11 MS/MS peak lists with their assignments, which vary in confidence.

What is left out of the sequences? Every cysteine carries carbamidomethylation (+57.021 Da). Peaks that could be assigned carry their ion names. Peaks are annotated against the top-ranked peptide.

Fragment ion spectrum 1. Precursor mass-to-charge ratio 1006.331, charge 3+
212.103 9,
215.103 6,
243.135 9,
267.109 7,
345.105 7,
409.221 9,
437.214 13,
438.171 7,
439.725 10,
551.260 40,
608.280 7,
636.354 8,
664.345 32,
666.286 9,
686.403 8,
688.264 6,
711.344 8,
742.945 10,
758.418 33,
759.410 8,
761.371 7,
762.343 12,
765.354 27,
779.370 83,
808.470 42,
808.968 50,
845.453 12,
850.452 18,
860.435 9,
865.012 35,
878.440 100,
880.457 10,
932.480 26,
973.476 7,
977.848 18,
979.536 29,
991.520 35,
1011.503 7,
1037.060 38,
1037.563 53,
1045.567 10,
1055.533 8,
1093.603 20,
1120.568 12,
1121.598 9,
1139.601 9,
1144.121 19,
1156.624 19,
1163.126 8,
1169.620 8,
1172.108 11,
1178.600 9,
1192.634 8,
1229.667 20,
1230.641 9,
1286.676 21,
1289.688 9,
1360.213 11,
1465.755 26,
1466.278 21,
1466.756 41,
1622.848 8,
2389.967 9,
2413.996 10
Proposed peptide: unidentified
Neutral mass: 3015.971 Da

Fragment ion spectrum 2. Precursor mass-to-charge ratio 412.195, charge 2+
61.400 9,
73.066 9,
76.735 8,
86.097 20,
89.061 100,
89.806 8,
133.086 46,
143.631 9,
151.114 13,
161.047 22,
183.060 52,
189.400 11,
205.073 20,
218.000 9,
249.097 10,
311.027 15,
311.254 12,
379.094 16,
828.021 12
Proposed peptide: not identified
Neutral mass: 822.375 Da

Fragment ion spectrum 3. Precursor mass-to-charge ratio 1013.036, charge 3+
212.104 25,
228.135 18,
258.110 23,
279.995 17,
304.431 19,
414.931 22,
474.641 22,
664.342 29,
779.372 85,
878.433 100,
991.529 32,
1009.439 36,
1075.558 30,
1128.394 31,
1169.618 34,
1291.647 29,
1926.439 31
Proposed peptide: unidentified
Neutral mass: 3036.086 Da

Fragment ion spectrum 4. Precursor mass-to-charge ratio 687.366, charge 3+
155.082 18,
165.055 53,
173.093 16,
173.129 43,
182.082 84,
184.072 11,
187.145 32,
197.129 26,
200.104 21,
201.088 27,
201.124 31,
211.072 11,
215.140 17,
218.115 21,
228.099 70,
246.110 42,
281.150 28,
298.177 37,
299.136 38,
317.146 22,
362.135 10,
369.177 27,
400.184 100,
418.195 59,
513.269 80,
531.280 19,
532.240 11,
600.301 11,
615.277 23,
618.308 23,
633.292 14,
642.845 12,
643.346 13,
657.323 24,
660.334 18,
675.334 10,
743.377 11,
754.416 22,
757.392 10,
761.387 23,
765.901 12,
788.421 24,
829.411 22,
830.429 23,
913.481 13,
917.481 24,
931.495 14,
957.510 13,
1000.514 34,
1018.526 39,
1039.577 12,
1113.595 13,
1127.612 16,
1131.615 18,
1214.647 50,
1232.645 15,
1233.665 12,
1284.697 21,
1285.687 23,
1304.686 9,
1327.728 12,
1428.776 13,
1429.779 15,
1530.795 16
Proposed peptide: unknown
Neutral mass: 2059.076 Da

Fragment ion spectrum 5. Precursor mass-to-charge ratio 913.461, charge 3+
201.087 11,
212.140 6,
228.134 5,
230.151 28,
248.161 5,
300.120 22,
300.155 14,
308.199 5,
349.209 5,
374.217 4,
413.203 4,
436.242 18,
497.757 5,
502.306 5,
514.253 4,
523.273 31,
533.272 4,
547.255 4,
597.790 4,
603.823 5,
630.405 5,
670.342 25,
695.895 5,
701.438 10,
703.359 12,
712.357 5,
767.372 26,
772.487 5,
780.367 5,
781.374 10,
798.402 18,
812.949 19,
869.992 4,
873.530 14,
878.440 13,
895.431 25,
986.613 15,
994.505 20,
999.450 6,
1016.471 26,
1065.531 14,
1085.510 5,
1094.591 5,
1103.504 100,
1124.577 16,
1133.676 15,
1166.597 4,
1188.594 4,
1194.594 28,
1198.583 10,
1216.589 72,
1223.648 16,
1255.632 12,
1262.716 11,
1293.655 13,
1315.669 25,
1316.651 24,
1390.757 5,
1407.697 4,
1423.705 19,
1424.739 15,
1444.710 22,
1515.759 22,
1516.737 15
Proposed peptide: not identified
Neutral mass: 2737.361 Da

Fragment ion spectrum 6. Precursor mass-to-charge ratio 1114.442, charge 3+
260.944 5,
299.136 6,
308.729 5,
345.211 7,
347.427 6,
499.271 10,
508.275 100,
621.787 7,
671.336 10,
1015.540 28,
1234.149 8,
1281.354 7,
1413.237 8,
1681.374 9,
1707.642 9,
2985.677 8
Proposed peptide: no reliable match
Neutral mass: 3340.304 Da

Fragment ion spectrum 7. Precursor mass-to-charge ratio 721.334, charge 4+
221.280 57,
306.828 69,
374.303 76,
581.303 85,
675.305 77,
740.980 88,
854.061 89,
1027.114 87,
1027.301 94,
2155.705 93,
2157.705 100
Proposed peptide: none found
Neutral mass: 2881.307 Da

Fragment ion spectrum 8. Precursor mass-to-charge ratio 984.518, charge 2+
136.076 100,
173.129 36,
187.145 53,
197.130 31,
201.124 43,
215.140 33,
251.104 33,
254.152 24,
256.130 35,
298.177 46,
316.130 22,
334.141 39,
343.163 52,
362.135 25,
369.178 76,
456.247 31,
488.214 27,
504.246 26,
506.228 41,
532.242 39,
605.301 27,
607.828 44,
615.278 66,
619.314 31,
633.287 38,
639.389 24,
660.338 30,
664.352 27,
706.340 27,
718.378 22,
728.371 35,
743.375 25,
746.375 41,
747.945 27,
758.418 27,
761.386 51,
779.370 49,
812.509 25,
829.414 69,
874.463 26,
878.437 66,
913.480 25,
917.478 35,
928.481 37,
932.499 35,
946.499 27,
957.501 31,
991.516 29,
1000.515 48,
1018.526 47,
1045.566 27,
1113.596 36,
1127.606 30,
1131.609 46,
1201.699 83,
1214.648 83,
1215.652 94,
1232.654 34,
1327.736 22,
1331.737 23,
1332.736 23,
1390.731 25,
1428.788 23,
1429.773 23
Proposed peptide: unassigned
Neutral mass: 1967.021 Da

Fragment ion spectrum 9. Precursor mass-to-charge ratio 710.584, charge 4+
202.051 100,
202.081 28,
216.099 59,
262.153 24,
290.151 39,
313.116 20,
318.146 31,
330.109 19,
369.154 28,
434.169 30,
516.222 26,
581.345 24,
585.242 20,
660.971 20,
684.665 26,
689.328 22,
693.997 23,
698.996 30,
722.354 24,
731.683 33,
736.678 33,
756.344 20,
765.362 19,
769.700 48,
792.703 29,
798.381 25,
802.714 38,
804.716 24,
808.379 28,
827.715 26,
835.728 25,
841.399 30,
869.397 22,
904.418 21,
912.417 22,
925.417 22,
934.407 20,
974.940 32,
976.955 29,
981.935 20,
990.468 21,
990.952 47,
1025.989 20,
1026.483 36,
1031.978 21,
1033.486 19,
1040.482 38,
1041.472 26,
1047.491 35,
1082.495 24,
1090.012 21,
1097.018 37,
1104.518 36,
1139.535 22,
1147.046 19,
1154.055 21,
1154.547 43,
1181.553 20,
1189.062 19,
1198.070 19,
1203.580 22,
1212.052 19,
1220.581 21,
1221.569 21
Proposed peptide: unknown
Neutral mass: 2838.307 Da

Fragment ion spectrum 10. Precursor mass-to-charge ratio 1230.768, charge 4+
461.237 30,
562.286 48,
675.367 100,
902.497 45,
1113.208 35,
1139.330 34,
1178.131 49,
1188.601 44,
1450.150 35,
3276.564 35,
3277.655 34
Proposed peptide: no confident match
Neutral mass: 4919.043 Da

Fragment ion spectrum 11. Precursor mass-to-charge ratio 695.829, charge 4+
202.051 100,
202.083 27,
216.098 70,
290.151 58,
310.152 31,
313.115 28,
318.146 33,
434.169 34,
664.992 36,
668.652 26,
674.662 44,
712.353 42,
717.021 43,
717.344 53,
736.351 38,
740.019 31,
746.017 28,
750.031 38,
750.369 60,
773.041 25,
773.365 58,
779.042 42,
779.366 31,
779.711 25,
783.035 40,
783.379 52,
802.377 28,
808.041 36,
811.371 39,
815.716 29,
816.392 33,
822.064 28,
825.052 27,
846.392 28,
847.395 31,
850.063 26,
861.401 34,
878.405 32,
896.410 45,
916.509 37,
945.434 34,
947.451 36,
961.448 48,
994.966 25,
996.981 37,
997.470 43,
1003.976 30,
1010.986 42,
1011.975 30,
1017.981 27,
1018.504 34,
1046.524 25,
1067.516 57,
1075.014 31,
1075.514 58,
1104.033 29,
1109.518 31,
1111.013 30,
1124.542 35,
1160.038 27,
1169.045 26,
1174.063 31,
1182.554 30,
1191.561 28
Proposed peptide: unknown
Neutral mass: 2779.287 Da

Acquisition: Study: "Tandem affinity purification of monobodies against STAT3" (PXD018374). Sample species: Homo sapiens. MS/MS acquired on Q Exactive.